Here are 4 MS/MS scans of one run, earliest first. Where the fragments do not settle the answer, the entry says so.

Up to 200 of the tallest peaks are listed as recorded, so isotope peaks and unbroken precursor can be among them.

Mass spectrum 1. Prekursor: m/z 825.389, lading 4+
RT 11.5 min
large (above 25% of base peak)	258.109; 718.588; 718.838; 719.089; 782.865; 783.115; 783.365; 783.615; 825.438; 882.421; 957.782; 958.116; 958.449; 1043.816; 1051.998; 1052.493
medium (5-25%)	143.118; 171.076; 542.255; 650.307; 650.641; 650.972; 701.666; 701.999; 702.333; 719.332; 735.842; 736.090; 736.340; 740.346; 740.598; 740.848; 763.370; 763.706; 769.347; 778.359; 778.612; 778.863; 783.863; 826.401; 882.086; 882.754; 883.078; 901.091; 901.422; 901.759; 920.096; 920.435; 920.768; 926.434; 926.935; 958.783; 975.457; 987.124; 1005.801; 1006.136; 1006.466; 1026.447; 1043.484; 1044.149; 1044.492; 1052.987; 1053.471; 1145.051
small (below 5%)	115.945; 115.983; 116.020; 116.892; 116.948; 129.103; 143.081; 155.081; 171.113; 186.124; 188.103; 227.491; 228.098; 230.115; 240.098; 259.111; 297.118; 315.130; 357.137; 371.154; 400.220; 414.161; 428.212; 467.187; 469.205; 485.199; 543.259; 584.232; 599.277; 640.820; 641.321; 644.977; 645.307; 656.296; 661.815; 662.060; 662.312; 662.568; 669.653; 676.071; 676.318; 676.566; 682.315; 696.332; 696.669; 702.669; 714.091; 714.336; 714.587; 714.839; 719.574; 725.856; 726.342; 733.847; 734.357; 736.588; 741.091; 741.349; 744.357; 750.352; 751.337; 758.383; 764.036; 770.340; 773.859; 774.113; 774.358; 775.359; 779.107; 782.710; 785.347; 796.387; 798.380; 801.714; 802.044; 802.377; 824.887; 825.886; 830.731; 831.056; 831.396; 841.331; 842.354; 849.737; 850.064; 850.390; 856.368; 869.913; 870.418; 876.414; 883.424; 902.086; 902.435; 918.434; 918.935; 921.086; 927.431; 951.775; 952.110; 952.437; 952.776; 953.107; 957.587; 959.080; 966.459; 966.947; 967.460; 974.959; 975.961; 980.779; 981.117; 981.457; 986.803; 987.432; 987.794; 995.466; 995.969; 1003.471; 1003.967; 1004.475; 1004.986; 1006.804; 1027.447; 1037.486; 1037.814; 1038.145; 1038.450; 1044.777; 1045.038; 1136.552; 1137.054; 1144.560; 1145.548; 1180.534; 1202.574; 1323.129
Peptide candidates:
1. GIP[+15.9949]GSP[+15.9949]GGPGSDGKPGPP[+15.9949]GSQGETGRP[+15.9949]GP[+15.9949]P[+15.9949]GSPGPR (low)
2. GIP[+15.9949]GSP[+15.9949]GGPGSDGKP[+15.9949]GPPGSQGETGRP[+15.9949]GPP[+15.9949]GSP[+15.9949]GPR (very low)
Fragment matches for the first candidate:
y8	796.39
y10	966.46
y13(2+)	640.82
y15(2+)	733.85
y18(2+)	869.91
y19(2+)	926.43
y20(2+)	974.96
y20(3+)	650.31
y21(2+)	1003.47
y22(2+)	1052.00
y22(3+)	701.67
y23(3+)	744.36
y24(2+)	1144.56
y24(3+)	763.37
y25(3+)	801.71
y26(3+)	830.73
y27(3+)	849.74
y28(3+)	882.09
y29(3+)	901.09
y30(3+)	920.10
y31(3+)	957.78
y32(3+)	986.80
y33(3+)	1005.80
y34(3+)	1043.48
y34(4+)	782.87
b2	171.11
b5	428.21
b26(3+)	778.36
y14-H2O(2+)	696.33
a2	143.12
a5	400.22
P[+15.9949]GG internal	228.10
P[+15.9949]GS-H2O internal	240.10
P[+15.9949]GS internal	258.11
QGE-H2O internal	297.12
QGE internal	315.13
P[+15.9949]GSP[+15.9949] internal	371.15
PGSDG internal	414.16
P[+15.9949]GGPGS internal	469.21
P[+15.9949]GSP[+15.9949]GG internal	485.20
PGSDGK internal	542.26
P[+15.9949]GS internal M+1	259.11
PGSDGK internal M+1	543.26
y13(2+) M+1	641.32
y20(3+) M+1	650.64
y20(3+) M+2	650.97
y22(3+) M+1	702.00
y22(3+) M+2	702.33
y22(3+) M+3	702.67
y24(3+) M+1	763.71
y24(3+) M+2	764.04
y34(4+) M+1	783.12
y34(4+) M+2	783.37
y34(4+) M+3	783.62
y25(3+) M+1	802.04
y25(3+) M+2	802.38
y27(3+) M+1	850.06
y18(2+) M+1	870.42
y28(3+) M+1	882.42
y28(3+) M+2	882.75
y29(3+) M+1	901.42
y29(3+) M+2	901.76
y29(3+) M+3	902.09
y30(3+) M+1	920.44
y30(3+) M+2	920.77
y19(2+) M+1	926.94
y19(2+) M+2	927.43
y31(3+) M+1	958.12
y31(3+) M+2	958.45
y31(3+) M+3	958.78
y10 M+1	967.46
y20(2+) M+1	975.46
y20(2+) M+2	975.96
y21(2+) M+1	1003.97
y21(2+) M+2	1004.48
y33(3+) M+1	1006.14
y33(3+) M+2	1006.47
y33(3+) M+3	1006.80
y34(3+) M+1	1043.82
y34(3+) M+2	1044.15
y22(2+) M+1	1052.49
y22(2+) M+2	1052.99

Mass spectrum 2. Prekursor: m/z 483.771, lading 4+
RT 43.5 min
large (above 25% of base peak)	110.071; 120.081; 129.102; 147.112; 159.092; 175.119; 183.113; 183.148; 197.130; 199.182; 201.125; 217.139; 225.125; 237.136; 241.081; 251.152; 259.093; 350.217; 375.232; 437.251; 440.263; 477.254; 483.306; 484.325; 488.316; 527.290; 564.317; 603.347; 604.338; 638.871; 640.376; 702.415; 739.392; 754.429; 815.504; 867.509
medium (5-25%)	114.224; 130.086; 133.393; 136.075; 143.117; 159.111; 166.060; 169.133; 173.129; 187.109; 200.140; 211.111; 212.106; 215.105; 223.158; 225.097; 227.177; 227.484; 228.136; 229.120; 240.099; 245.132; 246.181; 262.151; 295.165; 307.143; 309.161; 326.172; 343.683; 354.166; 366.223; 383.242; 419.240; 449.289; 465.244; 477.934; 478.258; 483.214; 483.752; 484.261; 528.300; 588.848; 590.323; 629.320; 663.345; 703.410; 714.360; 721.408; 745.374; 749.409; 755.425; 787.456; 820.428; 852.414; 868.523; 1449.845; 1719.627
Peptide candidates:
1. VHLVDQGAMLLNISGHVK as its M+1 isotope (high)
Fragment matches:
y1	147.11
y2	246.18
y3	383.24
y4	440.26
y5	527.29
y6	640.38
y7	754.43
y8	867.51
b2	237.14
b3	350.22
b4	449.29
b5	564.32
b7	749.41
b8	820.43
y1-H2O	129.10
y1-NH3	130.09
HLVD internal	465.24
imm(H)	110.07

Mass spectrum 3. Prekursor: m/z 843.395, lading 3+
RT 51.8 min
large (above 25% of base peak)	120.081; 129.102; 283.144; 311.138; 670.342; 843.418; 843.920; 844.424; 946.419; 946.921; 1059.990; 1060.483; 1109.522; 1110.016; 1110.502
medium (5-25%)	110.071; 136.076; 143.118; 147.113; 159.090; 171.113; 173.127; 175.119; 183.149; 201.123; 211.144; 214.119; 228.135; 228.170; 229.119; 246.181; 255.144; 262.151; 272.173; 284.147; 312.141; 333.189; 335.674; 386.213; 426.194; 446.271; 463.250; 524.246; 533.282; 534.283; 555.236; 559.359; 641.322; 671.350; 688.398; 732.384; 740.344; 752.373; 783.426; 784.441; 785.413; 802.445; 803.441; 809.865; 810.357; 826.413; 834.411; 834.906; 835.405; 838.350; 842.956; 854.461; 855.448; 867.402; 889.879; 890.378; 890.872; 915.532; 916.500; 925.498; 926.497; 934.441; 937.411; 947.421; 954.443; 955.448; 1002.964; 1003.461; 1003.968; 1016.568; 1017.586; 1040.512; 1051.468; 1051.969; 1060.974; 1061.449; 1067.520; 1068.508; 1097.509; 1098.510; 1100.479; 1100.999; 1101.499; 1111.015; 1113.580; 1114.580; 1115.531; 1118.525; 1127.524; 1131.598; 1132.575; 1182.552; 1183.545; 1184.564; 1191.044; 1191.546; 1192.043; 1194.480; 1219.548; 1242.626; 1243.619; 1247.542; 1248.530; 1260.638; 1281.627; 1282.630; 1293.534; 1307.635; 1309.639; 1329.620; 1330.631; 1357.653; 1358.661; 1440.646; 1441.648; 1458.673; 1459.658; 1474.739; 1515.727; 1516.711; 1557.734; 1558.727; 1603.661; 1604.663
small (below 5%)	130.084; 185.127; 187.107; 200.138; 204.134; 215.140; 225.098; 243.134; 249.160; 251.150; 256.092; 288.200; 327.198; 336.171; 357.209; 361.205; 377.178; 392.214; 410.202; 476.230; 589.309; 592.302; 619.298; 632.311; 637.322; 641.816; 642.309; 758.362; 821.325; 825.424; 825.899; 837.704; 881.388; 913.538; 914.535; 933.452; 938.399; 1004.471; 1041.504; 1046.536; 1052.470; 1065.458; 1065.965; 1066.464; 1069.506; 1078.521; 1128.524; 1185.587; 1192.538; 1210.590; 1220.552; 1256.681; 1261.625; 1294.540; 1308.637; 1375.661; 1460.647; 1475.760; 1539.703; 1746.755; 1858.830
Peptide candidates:
1. FYVNLLC[+57.0215]GEEPGSDAALHFNPR + a sodium ion in place of a proton (+21.982 Da) (site open) (fairly high)
Fragment matches:
y1	175.12
y2	272.17
y3	386.21
y4	533.28
y5	670.34
y5(2+)	335.67
y6	783.43
y6(2+)	392.21
y7	854.46
y8	925.50
y8(2+)	463.25
y9	1040.51
y11	1184.56
y12	1281.63
y12(2+)	641.32
y15(2+)	809.87
y16(2+)	889.88
y17(2+)	946.42
y18(2+)	1002.96
y19(2+)	1059.99
y20(2+)	1109.52
y21(2+)	1191.04
b2	311.14
b3	410.20
b4	524.25
b10	1247.54
b14	1603.66
b17	1858.83
y2-NH3	255.14
y12-H2O(2+)	632.31
y17-H2O(2+)	937.41
y19-NH3(2+)	1051.47
y20-NH3(2+)	1101.00
y21-NH3(2+)	1182.55
b9-H2O	1100.48
a2	283.14
a10	1219.55
precursor-NH3(3+)	837.70
AL internal	185.13
NL-CO internal	200.14
VN internal	214.12
NL internal	228.14
LH internal	251.15
imm(H)	110.07
imm(F)	120.08
imm(Y)	136.08
a2 M+1	284.15
b2 M+1	312.14
y4 M+1	534.28
y5 M+1	671.35
y16(2+) M+1	890.38
y16(2+) M+2	890.87
y8 M+1	926.50
y17(2+) M+1	946.92
y17(2+) M+2	947.42
y18(2+) M+1	1003.46
y18(2+) M+2	1003.97
y18(2+) M+3	1004.47
y19-NH3(2+) M+1	1051.97
y19-NH3(2+) M+2	1052.47
y19(2+) M+1	1060.48
y20-NH3(2+) M+1	1101.50
y20(2+) M+1	1110.02
y21(2+) M+1	1191.55
y21(2+) M+2	1192.04
y21(2+) M+3	1192.54
a10 M+1	1220.55
y12 M+1	1282.63
b14 M+1	1604.66

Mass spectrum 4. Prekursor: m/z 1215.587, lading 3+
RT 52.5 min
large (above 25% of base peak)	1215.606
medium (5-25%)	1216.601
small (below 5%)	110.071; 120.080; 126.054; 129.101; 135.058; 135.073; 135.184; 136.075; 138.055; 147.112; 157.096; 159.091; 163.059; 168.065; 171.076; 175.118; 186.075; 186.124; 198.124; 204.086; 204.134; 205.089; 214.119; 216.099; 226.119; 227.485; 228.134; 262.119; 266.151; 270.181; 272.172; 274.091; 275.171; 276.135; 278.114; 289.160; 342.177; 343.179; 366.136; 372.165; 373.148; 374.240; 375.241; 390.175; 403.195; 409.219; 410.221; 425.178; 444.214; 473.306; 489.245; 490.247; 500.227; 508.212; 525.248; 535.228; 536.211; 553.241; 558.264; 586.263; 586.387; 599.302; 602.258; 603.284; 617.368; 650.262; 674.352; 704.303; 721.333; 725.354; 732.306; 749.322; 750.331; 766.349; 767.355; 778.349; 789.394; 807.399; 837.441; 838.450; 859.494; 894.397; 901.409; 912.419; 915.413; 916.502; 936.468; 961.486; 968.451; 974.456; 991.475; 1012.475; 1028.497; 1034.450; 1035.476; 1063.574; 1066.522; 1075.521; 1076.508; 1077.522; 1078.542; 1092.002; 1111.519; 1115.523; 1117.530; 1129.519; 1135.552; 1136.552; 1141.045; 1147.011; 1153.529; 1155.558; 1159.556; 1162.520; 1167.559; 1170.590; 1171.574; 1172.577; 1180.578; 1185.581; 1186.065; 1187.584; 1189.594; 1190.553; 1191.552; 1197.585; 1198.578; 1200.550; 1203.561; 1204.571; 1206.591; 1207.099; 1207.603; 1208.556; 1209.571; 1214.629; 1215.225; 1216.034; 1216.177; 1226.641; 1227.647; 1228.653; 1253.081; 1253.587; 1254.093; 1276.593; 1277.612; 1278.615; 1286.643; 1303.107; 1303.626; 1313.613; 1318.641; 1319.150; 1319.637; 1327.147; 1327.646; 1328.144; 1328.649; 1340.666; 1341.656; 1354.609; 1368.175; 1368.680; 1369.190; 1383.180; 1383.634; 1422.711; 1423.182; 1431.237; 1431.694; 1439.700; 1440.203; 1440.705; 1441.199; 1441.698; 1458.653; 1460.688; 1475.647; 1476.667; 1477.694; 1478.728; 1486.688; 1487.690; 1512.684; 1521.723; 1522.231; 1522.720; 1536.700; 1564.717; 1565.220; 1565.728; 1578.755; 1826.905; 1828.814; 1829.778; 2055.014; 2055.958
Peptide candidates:
1. NVQFNYPQPSVTDVTQNSFHN[+0.9840]YFGGSEIVVAGK (high)
Fragment matches:
y1	147.11
y2	204.13
y3	275.17
y4	374.24
y5	473.31
y6	586.39
y9	859.49
y10	916.50
y11	1063.57
y12	1226.64
y13	1341.66
y14	1478.73
y17	1826.91
y19	2055.96
y19(2+)	1028.50
y21(2+)	1135.55
y22(2+)	1186.07
y25(2+)	1327.65
y27(2+)	1440.20
y28(2+)	1521.72
y29(2+)	1578.76
b2	214.12
b3	342.18
b4	489.25
b5	603.28
b6	766.35
b8	991.48
y1-H2O	129.10
y25-H2O(2+)	1318.64
y26-NH3(2+)	1383.18
y27-NH3(2+)	1431.69
b5-NH3	586.26
b6-NH3	749.32
b8-NH3	974.46
a2	186.12
VAG internal	228.13
FGG internal	262.12
VVA internal	270.18
SFH internal	372.17
QFN internal	390.18
QFNY internal	553.24
PSVTDV internal	599.30
imm(H)	110.07
imm(F)	120.08
b3 M+1	343.18
y4 M+1	375.24
b4 M+1	490.25
b6-NH3 M+1	750.33
b6 M+1	767.36
y12 M+1	1227.65
y12 M+2	1228.65
y25-H2O(2+) M+1	1319.15
y25(2+) M+1	1328.14
y25(2+) M+2	1328.65
y27(2+) M+1	1440.71
y27(2+) M+2	1441.20
y27(2+) M+3	1441.70
y28(2+) M+1	1522.23
y28(2+) M+2	1522.72

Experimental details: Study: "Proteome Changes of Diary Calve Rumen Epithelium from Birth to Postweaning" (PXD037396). The sample was prepared from Bos taurus. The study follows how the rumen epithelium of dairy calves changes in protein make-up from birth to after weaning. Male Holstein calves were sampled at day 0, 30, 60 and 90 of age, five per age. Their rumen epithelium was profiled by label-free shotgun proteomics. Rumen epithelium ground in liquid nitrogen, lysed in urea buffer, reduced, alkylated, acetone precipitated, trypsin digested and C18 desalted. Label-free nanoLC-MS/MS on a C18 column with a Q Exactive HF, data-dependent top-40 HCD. The sample: strain: Holstein; material: rumen epithelium. The enzyme used for digestion was trypsin. Data were collected with HCD fragmentation on Q Exactive HF.